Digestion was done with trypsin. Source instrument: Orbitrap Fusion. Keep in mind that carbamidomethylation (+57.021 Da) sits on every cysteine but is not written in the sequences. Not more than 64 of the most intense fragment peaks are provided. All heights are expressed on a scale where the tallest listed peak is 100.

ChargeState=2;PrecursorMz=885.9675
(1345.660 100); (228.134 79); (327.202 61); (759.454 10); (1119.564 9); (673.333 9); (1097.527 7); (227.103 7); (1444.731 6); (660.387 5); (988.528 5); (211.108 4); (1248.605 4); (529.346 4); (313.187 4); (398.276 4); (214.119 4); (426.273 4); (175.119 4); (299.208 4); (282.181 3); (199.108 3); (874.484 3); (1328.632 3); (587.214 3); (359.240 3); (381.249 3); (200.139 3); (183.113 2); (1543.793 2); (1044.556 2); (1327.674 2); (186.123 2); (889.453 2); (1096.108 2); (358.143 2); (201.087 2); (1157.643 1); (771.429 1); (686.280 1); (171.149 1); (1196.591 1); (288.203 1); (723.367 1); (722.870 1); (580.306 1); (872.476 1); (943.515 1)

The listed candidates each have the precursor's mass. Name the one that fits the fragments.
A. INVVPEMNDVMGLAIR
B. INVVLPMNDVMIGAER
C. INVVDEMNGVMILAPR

Choose A, INVVPEMNDVMGLAIR. How many b and y ions does each candidate match? 18 for A, 9 for B and 9 for C.

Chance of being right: 99%
Peak identities: y1 (175.119) | internal-NV-28 (186.123) | internal-PE-28 (199.108) | a2 (200.139) | b2-17 (211.108) | internal-NV (214.119) | internal-PE (227.103) | b2 (228.134) | y2 (288.203) | a3 (299.208) | internal-NVV (313.187) | b3 (327.202) | internal-PEM (358.143) | y3 (359.240) | a4 (398.276) | b4 (426.273) | y5 (529.346) | internal-PEMND (587.214) | y6 (660.387) | y12^2 (673.333) | internal-PEMNDV (686.280) | y13^2 (722.870) | y13^2 13C (723.367) | y7 (759.454) | y8 (874.484) | y9 (988.528) | y10 (1119.564) | y11 (1248.605) | y12-17 (1328.632) | y12 (1345.660) | y13 (1444.731) | y14 (1543.793)
Probably co-isolated: EAMLGLITATPDLDALK, charge 2, m/z 886.47; its peaks: b2 (201.087) | y7 (771.429) | y8 (872.476) | y9 (943.515) | y10 (1044.556) | y11 (1157.643)